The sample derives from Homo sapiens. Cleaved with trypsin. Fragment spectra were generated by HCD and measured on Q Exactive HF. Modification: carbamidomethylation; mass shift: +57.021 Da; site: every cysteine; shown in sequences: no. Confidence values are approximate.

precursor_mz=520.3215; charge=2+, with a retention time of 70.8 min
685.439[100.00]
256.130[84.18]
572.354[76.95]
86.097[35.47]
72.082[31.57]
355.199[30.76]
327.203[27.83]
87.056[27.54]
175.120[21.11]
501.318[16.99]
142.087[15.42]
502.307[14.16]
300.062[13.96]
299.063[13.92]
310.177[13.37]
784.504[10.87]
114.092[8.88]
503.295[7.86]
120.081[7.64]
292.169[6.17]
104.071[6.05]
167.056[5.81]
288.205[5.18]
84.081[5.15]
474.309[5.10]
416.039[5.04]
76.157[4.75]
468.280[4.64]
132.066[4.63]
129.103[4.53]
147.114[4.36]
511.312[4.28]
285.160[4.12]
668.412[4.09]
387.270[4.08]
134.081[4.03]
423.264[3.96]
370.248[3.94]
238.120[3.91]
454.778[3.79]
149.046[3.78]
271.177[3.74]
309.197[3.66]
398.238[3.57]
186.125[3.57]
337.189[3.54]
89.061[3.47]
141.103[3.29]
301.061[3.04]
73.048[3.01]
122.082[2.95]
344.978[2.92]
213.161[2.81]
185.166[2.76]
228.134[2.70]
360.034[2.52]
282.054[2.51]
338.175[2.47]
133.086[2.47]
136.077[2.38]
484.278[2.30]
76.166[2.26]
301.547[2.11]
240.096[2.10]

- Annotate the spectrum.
  72.082 [Imm-V], 86.097 [Imm-L/I], 87.056 [Imm-N], 114.092 [a1], 142.087 [b1], 175.120 [y1], 185.166 [internal VL-CO], 213.161 [internal VL], 228.134 [a2], 238.120 [b2-H2O], 256.130 [b2], 271.177 [y2-NH3], 288.205 [y2], 327.203 [a3], 337.189 [b3-H2O], 338.175 [b3-NH3], 355.199 [b3], 370.248 [y3-NH3], 387.270 [y3], 468.280 [b4], 501.318 [y4], 511.312 [p-H2O 2+], 572.354 [y5], 668.412 [y6-NH3], 685.439 [y6], 784.504 [y7]

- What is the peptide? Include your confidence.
  [Formyl]-LNVLANVIR (85%); other (15%)

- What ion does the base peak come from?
  The identity of the m/z 685.439 peak is y6: the last 6 residues (LANVIR), charge 1+.

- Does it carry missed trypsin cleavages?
  None present.

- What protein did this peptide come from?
  2-oxoglutarate dehydrogenase-like, mitochondrial (OGDHL, Q9ULD0), residues 302 to 310 (other genes whose proteins hold it: 1).

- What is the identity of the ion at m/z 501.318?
  The signal at m/z 501.318 corresponds to y4, namely the last 4 residues (NVIR), charge 1+.